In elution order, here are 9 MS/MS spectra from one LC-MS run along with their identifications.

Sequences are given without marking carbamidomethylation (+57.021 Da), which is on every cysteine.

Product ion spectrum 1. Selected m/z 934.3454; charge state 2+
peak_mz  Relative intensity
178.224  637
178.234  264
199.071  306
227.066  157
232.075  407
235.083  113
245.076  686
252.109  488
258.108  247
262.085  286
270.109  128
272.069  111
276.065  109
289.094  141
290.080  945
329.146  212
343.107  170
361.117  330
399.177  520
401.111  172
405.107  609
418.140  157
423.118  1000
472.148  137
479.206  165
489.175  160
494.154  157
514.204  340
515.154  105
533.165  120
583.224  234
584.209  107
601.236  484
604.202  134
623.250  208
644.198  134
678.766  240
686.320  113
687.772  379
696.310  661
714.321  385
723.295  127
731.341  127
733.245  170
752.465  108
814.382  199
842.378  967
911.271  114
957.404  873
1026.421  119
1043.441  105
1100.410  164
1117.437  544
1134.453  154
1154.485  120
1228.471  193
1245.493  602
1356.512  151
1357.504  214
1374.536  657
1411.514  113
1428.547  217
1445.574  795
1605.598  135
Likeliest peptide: NHFDSLQDCQEACED, near certain, 99%
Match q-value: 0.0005
Source protein: BPTI/Kunitz inhibitor domain-containing protein (A0A8W8JQQ5)
Location: 63-77
Fragment ions: [(232.075, "AC internal"), (235.083, "b_2-NH3"), (245.076, "y_2-H2O"), (252.109, "b_2"), (258.108, "QE internal"), (262.085, "CE-CO internal"), (272.069, "CE-H2O internal"), (276.065, "DC internal"), (289.094, "CQ internal"), (290.080, "CE internal"), (329.146, "QEA internal"), (343.107, "EAC-H2O internal"), (361.117, "EAC internal"), (399.177, "b_3"), (405.107, "y_3-H2O"), (418.140, "CQE internal"), (423.118, "y_3"), (479.206, "b_8++"), (489.175, "CQEA internal"), (494.154, "y_4"), (514.204, "b_4"), (533.165, "DCQE internal"), (583.224, "b_5-H2O"), (584.209, "b_5-NH3"), (601.236, "b_5"), (623.250, "b_10++"), (678.766, "b_11-H2O++"), (686.320, "a_6"), (687.772, "b_11++"), (696.310, "b_6-H2O"), (714.321, "b_6"), (723.295, "b_12++"), (733.245, "y_6-H2O"), (814.382, "a_7"), (842.378, "b_7"), (957.404, "b_8"), (1100.410, "b_9-NH3"), (1117.437, "b_9"), (1228.471, "b_10-NH3"), (1245.493, "b_10"), (1357.504, "b_11-NH3"), (1374.536, "b_11"), (1428.547, "b_12-NH3"), (1445.574, "b_12"), (1605.598, "b_13")]

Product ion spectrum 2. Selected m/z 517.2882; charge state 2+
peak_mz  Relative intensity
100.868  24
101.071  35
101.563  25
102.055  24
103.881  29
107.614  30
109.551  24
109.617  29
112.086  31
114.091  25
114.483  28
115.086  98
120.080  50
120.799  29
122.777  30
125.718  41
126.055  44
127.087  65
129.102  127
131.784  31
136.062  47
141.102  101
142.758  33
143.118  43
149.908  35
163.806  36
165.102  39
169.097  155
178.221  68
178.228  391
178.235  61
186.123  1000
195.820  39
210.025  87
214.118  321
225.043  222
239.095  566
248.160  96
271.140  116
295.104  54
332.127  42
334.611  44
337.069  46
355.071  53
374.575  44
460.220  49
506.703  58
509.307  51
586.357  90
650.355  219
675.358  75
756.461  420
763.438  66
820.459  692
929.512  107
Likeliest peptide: NVGIAM[+15.9949]ALTK, very likely, 90%
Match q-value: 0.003
Fragment ions: [(129.102, "y_1-H2O"), (186.123, "a_2"), (214.118, "b_2"), (248.160, "y_2"), (271.140, "b_3"), (586.357, "y_6-CH4SO"), (650.355, "y_6"), (756.461, "y_8-CH4SO"), (763.438, "y_7"), (820.459, "y_8")]

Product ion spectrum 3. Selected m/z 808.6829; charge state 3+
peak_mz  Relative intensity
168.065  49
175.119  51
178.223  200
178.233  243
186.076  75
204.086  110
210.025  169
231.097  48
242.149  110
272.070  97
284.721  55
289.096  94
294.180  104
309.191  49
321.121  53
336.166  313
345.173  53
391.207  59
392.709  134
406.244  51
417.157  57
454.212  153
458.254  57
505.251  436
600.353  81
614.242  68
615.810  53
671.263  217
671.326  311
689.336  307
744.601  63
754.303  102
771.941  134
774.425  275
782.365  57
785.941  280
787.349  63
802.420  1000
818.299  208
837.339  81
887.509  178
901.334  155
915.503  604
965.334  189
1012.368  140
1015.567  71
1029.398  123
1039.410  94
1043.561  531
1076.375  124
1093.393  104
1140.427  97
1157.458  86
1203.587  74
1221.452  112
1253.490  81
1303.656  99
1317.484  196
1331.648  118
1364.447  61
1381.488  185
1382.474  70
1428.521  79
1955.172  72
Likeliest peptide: RYANPSLLQCQQM[+15.9949]M[+15.9949]GCCFK, near certain, 99%
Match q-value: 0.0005
Fragment ions: [(242.149, "LQ internal"), (289.096, "QC internal"), (294.180, "y_2"), (336.166, "b_6-H2O++"), (345.173, "b_6++"), (391.207, "b_3"), (392.709, "b_7-H2O++"), (417.157, "QCQ internal"), (454.212, "y_3"), (458.254, "b_8++"), (505.251, "b_4"), (614.242, "y_4"), (671.263, "y_5"), (671.326, "b_6-H2O"), (689.336, "b_6"), (754.303, "y_6-CH4SO"), (774.425, "a_7"), (787.349, "precursor-CH4SO+++"), (802.420, "b_7"), (818.299, "y_6"), (887.509, "a_8"), (901.334, "y_7-CH4SO"), (915.503, "b_8"), (965.334, "y_7"), (1015.567, "a_9"), (1029.398, "y_8-CH4SO"), (1043.561, "b_9"), (1076.375, "y_8-NH3"), (1093.393, "y_8"), (1157.458, "y_9-CH4SO"), (1203.587, "b_10"), (1221.452, "y_9"), (1303.656, "a_11"), (1317.484, "y_10-CH4SO"), (1331.648, "b_11"), (1364.447, "y_10-NH3"), (1381.488, "y_10")]

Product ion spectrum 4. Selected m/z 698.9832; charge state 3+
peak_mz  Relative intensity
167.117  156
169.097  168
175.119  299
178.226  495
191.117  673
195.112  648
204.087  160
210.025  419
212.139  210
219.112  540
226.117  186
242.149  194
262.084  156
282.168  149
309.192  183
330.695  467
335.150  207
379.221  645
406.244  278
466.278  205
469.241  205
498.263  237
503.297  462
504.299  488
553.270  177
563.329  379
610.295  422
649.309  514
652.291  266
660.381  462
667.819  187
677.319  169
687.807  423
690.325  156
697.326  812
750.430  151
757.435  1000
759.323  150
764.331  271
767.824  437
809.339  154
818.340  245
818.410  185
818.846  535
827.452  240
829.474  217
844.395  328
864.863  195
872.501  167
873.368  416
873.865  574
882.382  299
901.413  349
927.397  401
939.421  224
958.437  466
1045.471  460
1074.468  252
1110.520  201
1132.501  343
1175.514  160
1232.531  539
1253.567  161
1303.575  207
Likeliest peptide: AFIQTCAAGTFYDGKECR, near certain, 99%
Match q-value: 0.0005
Fragment ions: [(175.119, "y_1"), (191.117, "a_2"), (219.112, "b_2"), (335.150, "y_2"), (649.309, "y_5"), (652.291, "y_11++"), (687.807, "y_12++"), (764.331, "y_6"), (767.824, "y_13++"), (809.339, "y_14-H2O++"), (818.340, "y_14++"), (873.368, "y_15-H2O++"), (873.865, "y_15-NH3++"), (882.382, "y_15++"), (927.397, "y_7"), (1074.468, "y_8"), (1175.514, "y_9"), (1232.531, "y_10"), (1303.575, "y_11")]

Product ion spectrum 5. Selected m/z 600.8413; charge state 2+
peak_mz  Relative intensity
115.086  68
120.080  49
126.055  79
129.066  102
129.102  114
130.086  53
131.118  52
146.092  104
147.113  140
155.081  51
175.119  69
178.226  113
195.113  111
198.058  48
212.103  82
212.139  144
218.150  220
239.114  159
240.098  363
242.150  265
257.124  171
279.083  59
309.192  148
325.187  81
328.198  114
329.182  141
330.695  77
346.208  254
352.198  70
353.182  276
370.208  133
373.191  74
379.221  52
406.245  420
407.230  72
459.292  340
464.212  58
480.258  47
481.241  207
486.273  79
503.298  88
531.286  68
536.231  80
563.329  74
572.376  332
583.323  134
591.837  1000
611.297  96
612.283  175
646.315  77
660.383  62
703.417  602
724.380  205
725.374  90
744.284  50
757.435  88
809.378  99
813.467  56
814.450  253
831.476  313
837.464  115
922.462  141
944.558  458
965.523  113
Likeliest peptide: QQLQMLLQAK, near certain, 99%
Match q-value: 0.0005
Fragment ions: [(129.102, "y_1-H2O"), (130.086, "y_1-NH3"), (147.113, "y_1"), (218.150, "y_2"), (239.114, "b_2-H2O"), (240.098, "b_2-NH3"), (242.150, "QL internal"), (257.124, "b_2"), (328.198, "y_3-H2O"), (329.182, "y_3-NH3"), (346.208, "y_3"), (352.198, "b_3-H2O"), (353.182, "b_3-NH3"), (370.208, "b_3"), (373.191, "LQM internal"), (459.292, "y_4"), (480.258, "b_4-H2O"), (481.241, "b_4-NH3"), (486.273, "LQML internal"), (572.376, "y_5"), (591.837, "precursor-H2O++"), (611.297, "b_5-H2O"), (612.283, "b_5-NH3"), (703.417, "y_6"), (724.380, "b_6-H2O"), (814.450, "y_7-NH3"), (831.476, "y_7"), (837.464, "b_7-H2O"), (944.558, "y_8"), (965.523, "b_8-H2O")]

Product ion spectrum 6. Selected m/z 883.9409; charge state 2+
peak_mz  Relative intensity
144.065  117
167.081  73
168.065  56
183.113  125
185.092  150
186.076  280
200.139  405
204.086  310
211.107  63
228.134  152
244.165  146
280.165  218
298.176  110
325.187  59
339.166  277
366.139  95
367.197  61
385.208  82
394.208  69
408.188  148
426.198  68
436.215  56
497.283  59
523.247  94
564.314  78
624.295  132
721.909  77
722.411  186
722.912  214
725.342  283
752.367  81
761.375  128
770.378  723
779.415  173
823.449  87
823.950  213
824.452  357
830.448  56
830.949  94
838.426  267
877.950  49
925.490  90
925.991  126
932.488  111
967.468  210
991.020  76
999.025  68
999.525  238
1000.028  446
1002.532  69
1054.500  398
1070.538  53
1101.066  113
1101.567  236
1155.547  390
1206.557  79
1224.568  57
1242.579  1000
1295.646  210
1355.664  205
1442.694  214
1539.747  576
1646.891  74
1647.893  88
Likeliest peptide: NLPSISTSELTTSSSSR, near certain, 99%
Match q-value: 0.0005
Source protein: Uncharacterized protein (CGI_10009871, K1QC14)
Location: 747-763
Fragment ions: [(167.081, "PS-H2O internal"), (185.092, "PS internal"), (200.139, "a_2"), (211.107, "b_2-NH3"), (228.134, "b_2"), (280.165, "LPS-H2O internal"), (298.176, "LPS internal"), (325.187, "b_3"), (385.208, "PSIS internal"), (394.208, "b_4-H2O"), (436.215, "y_4"), (523.247, "y_5"), (624.295, "y_6"), (725.342, "y_7"), (761.375, "y_15-H2O++"), (770.378, "y_15++"), (838.426, "y_8"), (967.468, "y_9"), (1054.500, "y_10"), (1155.547, "y_11"), (1224.568, "y_12-H2O"), (1242.579, "y_12"), (1355.664, "y_13"), (1442.694, "y_14"), (1539.747, "y_15")]

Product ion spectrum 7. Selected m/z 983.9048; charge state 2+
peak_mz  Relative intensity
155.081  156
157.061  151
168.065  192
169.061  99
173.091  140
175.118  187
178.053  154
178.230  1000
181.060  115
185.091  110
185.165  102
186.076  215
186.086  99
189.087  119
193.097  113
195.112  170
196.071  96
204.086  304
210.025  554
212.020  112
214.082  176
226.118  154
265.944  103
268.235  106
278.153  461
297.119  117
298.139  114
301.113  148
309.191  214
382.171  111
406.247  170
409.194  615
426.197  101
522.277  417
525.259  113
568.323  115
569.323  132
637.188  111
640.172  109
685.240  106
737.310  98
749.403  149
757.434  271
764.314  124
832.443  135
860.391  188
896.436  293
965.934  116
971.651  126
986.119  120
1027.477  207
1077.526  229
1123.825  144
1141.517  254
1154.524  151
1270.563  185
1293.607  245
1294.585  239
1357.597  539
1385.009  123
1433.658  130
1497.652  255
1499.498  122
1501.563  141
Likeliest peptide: GSSSSGM[+15.9949]SENMM[+15.9949]NMLLMK, very likely, 85%
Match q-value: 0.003
Source protein: Uncharacterized protein (A0A8W8N436)
Location: 15-32
Fragment ions: [(214.082, "b_3-H2O"), (278.153, "y_2"), (301.113, "b_4-H2O"), (749.403, "y_6"), (832.443, "y_7-CH4SO"), (896.436, "y_7"), (1027.477, "y_8"), (1077.526, "y_9-CH4SO"), (1141.517, "y_9"), (1270.563, "y_10"), (1357.597, "y_11"), (1497.652, "y_13-CH4SO")]

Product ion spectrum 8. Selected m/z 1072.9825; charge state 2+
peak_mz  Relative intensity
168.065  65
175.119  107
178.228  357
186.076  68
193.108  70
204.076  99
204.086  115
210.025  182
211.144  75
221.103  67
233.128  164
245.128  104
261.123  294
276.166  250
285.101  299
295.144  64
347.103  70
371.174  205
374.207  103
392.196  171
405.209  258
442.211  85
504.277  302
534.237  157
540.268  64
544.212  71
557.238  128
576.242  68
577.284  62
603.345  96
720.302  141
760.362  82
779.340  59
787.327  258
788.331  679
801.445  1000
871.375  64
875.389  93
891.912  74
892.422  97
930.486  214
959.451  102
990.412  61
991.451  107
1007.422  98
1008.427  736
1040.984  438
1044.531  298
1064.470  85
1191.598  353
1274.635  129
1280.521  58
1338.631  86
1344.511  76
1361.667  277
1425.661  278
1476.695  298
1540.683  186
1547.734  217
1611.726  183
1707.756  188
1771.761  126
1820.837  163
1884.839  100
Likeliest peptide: YPLCADSM[+15.9949]FNEPTVVETR, near certain, 99%
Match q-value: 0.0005
Fragment ions: [(175.119, "y_1"), (211.144, "PL internal"), (233.128, "a_2"), (261.123, "b_2"), (276.166, "y_2"), (347.103, "CAD internal"), (371.174, "PLC internal"), (374.207, "b_3"), (405.209, "y_3"), (442.211, "PLCA internal"), (504.277, "y_4"), (534.237, "b_4"), (557.238, "PLCAD internal"), (603.345, "y_5"), (720.302, "b_6"), (801.445, "y_7"), (930.486, "y_8"), (959.451, "y_17-CH4SO++"), (991.451, "y_17++"), (1040.984, "precursor-CH4SO++"), (1044.531, "y_9"), (1064.470, "precursor-NH3++"), (1191.598, "y_10"), (1274.635, "y_11-CH4SO"), (1280.521, "b_11-CH4SO"), (1338.631, "y_11"), (1344.511, "b_11"), (1361.667, "y_12-CH4SO"), (1425.661, "y_12"), (1476.695, "y_13-CH4SO"), (1540.683, "y_13"), (1547.734, "y_14-CH4SO"), (1611.726, "y_14"), (1707.756, "y_15-CH4SO"), (1771.761, "y_15"), (1820.837, "y_16-CH4SO"), (1884.839, "y_16")]

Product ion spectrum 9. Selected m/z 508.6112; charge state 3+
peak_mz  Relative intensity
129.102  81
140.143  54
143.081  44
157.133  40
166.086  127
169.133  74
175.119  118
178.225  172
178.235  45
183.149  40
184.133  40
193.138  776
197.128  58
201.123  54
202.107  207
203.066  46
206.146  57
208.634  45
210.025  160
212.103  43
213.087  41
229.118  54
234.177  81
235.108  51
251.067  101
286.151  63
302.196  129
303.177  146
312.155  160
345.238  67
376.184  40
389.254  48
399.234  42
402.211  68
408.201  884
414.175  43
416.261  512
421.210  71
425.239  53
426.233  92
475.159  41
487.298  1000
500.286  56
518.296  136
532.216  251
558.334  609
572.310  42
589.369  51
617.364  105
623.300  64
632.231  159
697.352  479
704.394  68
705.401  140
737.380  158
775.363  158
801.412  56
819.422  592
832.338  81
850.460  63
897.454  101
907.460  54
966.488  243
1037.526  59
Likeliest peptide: KLFEVSDFAALQR, near certain, 99%
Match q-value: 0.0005
Fragment ions: [(143.081, "AA internal"), (175.119, "y_1"), (201.123, "EV-CO internal"), (203.066, "SD internal"), (208.634, "y_3++"), (229.118, "EV internal"), (286.151, "y_2-NH3"), (303.177, "y_2"), (376.184, "FEV internal"), (389.254, "b_3"), (399.234, "y_3-NH3"), (416.261, "y_3"), (487.298, "y_4"), (500.286, "b_4-H2O"), (518.296, "b_4"), (558.334, "y_5"), (589.369, "a_5"), (617.364, "b_5"), (704.394, "b_6"), (705.401, "y_6"), (801.412, "b_7-H2O"), (819.422, "b_7"), (907.460, "y_8"), (966.488, "b_8"), (1037.526, "b_9")]

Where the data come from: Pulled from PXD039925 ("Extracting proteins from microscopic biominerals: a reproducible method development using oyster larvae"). Organism(s): Magallana hongkongensis. Sample details: material: larval shell; time: larva. Proteins were cut into peptides with trypsin. Mass spectrometer Orbitrap Fusion Lumos, fragmentation HCD.